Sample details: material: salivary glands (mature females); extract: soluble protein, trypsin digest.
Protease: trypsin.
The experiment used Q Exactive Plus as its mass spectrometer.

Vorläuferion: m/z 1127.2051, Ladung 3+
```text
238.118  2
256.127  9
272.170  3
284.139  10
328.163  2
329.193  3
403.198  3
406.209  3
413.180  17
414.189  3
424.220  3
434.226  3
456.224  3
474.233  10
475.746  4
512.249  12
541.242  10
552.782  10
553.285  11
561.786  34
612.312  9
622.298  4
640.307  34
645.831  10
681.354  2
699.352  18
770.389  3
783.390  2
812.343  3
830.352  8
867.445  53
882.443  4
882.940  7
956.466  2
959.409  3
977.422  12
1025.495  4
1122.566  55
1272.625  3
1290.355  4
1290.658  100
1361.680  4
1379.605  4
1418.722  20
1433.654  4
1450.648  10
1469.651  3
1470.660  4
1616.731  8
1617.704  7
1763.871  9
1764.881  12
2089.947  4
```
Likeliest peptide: GAPWEVPDTASTQEFPTFGAPAPGTPAPSWGPR - 90%
Mods: none
Monoisotopic mass: 3378.5946 Da
Intensity explained: 87%
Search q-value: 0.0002
Neutral mass: 3378.593 Da
Order not fixed by the main ion series: G1-E5, P7-E14, P16-T17, P21-A22, P23-T25, P28-W30, P32-R33
Assignments:
272.170	y2
329.193	y3
699.352	y6
770.389	y7
867.445	y8
434.226	y8^2
1122.566	y11
561.786	y11^2
1290.658	y13
645.831	y13^2
1361.680	y14
681.354	y14^2
1418.722	y15
783.390	y16^2
1763.871	y18
882.443	y18^2
541.242	b5
640.307	b6
1469.651	b14
1616.731	b15
2089.947	b20
475.746	y9-H2O^2
552.782	y11-H2O^2
622.298	b6-H2O
612.312	a6
238.118	internal PGT-H2O
256.127	internal PGT
284.139	internal PW
403.198	internal PTFG
413.180	internal PWE
424.220	internal PAPGT
474.233	internal PTFGA
512.249	internal PWEV
553.285	y11-H2O^2 M+1
882.940	y18^2 M+1
1470.660	b14 M+1
1764.881	y18 M+1